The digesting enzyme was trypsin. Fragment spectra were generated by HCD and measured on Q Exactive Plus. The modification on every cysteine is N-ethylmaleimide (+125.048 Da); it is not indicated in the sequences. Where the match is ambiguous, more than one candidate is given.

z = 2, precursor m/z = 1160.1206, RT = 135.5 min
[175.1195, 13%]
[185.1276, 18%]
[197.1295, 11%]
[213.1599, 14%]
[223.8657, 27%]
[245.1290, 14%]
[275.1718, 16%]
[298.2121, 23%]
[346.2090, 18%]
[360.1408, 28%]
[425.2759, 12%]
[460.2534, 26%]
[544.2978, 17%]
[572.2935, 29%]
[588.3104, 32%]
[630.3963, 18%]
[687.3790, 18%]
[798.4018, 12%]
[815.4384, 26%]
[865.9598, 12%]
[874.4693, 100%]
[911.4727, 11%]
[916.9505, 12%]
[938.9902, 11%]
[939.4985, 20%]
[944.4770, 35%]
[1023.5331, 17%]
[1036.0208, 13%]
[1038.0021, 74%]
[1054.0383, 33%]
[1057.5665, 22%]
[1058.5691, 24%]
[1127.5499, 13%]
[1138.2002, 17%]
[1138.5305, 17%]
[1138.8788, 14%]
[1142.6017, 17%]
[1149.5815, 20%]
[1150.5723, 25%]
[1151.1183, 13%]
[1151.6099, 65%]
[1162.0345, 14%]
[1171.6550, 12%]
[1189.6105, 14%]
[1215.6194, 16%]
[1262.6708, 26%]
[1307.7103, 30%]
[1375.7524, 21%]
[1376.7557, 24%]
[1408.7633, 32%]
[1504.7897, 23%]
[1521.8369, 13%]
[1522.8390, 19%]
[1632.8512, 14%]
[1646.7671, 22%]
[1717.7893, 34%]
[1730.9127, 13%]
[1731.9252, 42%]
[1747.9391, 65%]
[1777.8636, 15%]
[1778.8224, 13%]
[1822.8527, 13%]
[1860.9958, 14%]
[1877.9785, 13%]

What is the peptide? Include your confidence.
  LVTEEPELTHLLEQVQNAQK | almost certain

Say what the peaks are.
275.1718: y2+, 346.2090: y3+, 460.2534: y4+, 588.3104: y5+, 687.3790: y6+, 815.4384: y7+, 944.4770: y8+, 1057.5665: y9+, 1307.7103: y11+, 1408.7633: y12+, 1521.8369: y13+, 1747.9391: y15+, 874.4693: y15++, 938.9902: y16++, 1054.0383: y18++, 213.1599: b2+, 572.2935: b5+, 911.4727: b8+, 1149.5815: b10+, 1262.6708: b11+, 1375.7524: b12+, 1504.7897: b13+, 1632.8512: b14+, 1731.9252: b15+, 1730.9127: y15-NH3+, 865.9598: y15-NH3++, 544.2978: a5+, 1151.1183: prec-H2O++, 1151.6099: prec-NH3++, 360.1408: TEE internal, 939.4985: y16++ 13C, 1058.5691: y9+ 13C, 1376.7557: b12+ 13C, 1522.8390: y13+ 13C